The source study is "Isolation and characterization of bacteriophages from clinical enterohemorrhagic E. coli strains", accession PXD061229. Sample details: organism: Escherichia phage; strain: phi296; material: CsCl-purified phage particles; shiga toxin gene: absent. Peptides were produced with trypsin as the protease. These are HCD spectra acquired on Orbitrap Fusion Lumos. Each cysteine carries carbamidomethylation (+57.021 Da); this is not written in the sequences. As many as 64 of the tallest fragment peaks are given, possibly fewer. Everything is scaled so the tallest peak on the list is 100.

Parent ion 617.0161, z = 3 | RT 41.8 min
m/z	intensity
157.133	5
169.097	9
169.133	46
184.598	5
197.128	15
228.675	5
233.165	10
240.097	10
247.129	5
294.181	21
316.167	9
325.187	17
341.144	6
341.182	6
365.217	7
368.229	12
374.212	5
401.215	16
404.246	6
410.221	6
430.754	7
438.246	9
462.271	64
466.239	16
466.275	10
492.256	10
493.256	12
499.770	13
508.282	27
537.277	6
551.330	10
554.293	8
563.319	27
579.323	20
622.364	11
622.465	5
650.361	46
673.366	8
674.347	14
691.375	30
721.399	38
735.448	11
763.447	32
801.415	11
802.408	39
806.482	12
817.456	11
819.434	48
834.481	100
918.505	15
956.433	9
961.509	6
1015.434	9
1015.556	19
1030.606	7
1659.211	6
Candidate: LNTHIALAPVQQTPAFK
Est. probability: 0.99
Theoretical neutral mass: 1848.0258 Da | Matched intensity: 80% | Order taken from the database: L1-H4, F16-K17
Interpreted peaks: 294.181 (y2), 365.217 (y3), 462.271 (y4), 563.319 (y5), 691.375 (y6), 819.434 (y7), 410.221 (y7^2), 918.505 (y8), 1015.556 (y9), 508.282 (y9^2), 466.239 (b4), 579.323 (b5), 650.361 (b6), 763.447 (b7), 834.481 (b8), 466.275 (b9^2), 1030.606 (b10), 673.366 (y6-18), 674.347 (y6-17), 801.415 (y7-18), 802.408 (y7-17), 401.215 (y7-18^2), 499.770 (y9-17^2), 817.456 (b8-17), 438.246 (a4), 551.330 (a5), 622.364 (a6), 735.448 (a7), 806.482 (a8), 169.097 (internal-AP), 169.133 (internal-PV-28), 197.128 (internal-PV), 316.167 (internal-PAF), 325.187 (internal-PVQ), 554.293 (internal-PVQQT)